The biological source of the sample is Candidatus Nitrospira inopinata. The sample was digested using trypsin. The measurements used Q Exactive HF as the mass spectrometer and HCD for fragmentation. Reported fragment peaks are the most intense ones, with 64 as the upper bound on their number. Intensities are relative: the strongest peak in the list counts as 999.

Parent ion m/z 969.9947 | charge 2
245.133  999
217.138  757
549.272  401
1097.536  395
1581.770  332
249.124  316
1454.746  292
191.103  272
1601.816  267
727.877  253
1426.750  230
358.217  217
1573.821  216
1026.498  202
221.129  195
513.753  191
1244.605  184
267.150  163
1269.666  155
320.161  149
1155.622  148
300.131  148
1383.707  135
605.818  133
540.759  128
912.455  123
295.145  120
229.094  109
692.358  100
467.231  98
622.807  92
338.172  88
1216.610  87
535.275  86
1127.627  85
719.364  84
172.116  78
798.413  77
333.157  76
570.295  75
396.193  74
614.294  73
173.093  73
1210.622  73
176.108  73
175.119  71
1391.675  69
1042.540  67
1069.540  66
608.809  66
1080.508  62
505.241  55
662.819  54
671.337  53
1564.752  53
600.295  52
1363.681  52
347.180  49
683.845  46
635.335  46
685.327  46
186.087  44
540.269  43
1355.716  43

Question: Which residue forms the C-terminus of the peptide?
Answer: It is alanine (A).

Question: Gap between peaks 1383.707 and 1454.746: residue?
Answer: Spacing 71.039 -> alanine (A), residue mass 71.037.

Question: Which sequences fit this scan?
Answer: MLLPTDRNTLNNAFFTA
Confidence: 0.99

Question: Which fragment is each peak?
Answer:
173.09 → y2-H2O
186.09 → int NA
191.10 → y2
217.14 → a2
221.13 → int FT-CO
229.09 → int NN
245.13 → b2
249.12 → int FT
267.15 → int FF-CO
295.15 → int FF
300.13 → int NNA
320.16 → y3-H2O
333.16 → int NAF
338.17 → y3
358.22 → b3
396.19 → int FFT
467.23 → y4-H2O
635.34 → b11^2
683.85 → b12-NH3^2
685.33 → int PTDRNT
692.36 → b12^2
719.36 → b13-NH3^2
727.88 → b13^2
1042.54 → b9
1127.63 → a10
1155.62 → b10
1269.67 → b11
1355.72 → a12
1383.71 → b12
1426.75 → a13
1454.75 → b13
1564.75 → y14-NH3
1573.82 → a14
1581.77 → y14
1601.82 → b14

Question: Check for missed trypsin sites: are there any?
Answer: Uncut after R7; total 1.

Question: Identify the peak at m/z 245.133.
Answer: m/z 245.133 represents b2, namely the first 2 residues (ML), charge 1+.

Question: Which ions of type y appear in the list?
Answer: y2, y3 and y14.

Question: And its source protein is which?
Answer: Short chain amide porin (NITINOP_2921, A0A0S4KUZ2), residues 153 to 169.